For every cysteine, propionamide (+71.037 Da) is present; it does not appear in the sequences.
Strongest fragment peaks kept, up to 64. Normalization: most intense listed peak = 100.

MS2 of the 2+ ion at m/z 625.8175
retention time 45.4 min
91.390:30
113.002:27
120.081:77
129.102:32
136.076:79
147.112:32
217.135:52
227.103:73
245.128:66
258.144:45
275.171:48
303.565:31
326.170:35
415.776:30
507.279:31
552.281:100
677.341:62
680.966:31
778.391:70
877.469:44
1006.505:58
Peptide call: FPEVTSSLDQK
Confidence: 99%
Mass error: +1.1 ppm
Backbone bonds with an ion: 7 of 10
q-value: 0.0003
Measured neutral mass: 1249.620 Da
Fragment annotation:
- 147.11: y1
- 275.17: y2
- 677.34: y6
- 778.39: y7
- 877.47: y8
- 1006.51: y9
- 552.28: y10^2+
- 245.13: b2
- 129.10: y1-H2O
- 258.14: y2-NH3
- 217.14: a2
- 227.10: internal PE
- 326.17: internal PEV
- 120.08: imm F

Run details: The sample derives from Bos taurus. The sample: strain: German Holstein; material: kidney cortex and medulla; medium: total mixed ration, 15% crude protein. Digestion of the proteins employed trypsin. Data were collected on Q Exactive HF.